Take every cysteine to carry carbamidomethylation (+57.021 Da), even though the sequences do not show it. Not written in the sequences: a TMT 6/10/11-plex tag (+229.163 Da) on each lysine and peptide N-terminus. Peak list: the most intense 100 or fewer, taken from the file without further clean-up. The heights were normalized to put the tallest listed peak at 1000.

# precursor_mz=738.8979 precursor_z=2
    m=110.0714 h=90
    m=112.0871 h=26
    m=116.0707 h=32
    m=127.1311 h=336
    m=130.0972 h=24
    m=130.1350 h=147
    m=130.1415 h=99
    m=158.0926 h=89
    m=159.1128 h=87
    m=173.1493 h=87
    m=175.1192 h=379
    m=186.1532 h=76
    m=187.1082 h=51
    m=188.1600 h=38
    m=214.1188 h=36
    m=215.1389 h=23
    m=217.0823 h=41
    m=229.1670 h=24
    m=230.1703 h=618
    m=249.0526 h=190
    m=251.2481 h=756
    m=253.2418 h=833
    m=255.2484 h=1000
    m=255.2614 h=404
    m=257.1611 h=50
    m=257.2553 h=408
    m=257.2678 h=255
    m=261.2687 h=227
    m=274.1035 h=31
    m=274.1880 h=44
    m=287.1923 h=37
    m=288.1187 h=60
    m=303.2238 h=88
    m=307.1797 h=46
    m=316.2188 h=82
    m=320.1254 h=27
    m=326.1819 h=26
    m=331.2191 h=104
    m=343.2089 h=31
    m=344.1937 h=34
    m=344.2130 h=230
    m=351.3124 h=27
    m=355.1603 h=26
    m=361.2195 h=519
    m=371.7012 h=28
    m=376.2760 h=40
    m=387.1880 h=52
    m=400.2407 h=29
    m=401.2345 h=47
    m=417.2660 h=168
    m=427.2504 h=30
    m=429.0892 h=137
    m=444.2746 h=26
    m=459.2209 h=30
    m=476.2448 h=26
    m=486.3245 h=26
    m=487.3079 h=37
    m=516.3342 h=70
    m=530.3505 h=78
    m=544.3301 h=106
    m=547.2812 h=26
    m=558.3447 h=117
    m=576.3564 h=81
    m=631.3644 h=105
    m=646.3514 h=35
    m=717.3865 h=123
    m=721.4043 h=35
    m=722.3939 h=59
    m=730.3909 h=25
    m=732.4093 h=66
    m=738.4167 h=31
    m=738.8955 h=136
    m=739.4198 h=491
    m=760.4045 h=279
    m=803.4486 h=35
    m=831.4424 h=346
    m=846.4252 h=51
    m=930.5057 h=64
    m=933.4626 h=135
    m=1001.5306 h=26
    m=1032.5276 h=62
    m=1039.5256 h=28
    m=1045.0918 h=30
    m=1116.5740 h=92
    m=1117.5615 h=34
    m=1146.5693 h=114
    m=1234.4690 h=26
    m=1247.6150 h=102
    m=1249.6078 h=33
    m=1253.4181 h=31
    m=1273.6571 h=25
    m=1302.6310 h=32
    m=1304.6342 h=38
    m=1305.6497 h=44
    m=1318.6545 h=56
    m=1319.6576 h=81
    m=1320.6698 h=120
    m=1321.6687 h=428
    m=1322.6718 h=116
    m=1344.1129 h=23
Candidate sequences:
1. TNVSEAVAN(deam)SVR - near certain, 99%
Molecular formula: C58[13C]4H106N17[15N]O23 | Monoisotopic mass: 1475.7783 Da | Precursor error: +2.0 ppm | Intensity explained: 39% | From protein: Triosephosphate isomerase (A0A3Q2DJX4) | Protein positions: 193-204
Peaks accounted for: 112.0871 imm R-NH3 | 127.1311 reporter ion | 130.1350 reporter ion | 130.1415 reporter ion | 158.0926 y1-NH3 | 175.1192 y1 | 230.1703 tag ion | 257.1611 y2-NH3 | 274.1035 int(AN(deam)S) | 274.1880 y2 | 288.1187 int(SEA) | 303.2238 a1 | 331.2191 b1 | 343.2089 y3-H2O | 344.1937 y3-NH3 | 361.2195 y3 | 387.1880 int(VSEA) | 417.2660 a2 | 427.2504 b2-H2O | 459.2209 y4-NH3 | 476.2448 y4 | 516.3342 a3 | 544.3301 b3 | 547.2812 y5 | 631.3644 b4 | 646.3514 y6 | 717.3865 y7 | 730.3909 prec-NH3++ | 732.4093 a5 | 738.8955 prec++ | 760.4045 b5 | 803.4486 a6 | 831.4424 b6 | 846.4252 y8 | 930.5057 b7 | 933.4626 y9 | 1001.5306 b8 | 1032.5276 y10 | 1116.5740 b9 | 1146.5693 y11

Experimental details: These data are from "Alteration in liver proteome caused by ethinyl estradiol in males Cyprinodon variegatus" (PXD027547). The sample derives from Cyprinodon variegatus. The sample: run type: fraction series; material: liver; sex: male; TMT mix: 5 ethinyl estradiol 100 ng/L pools and 5 solvent control (DMSO) pools; time: 7 days exposure. Protease used: trypsin. MS instrument: LTQ Orbitrap Elite.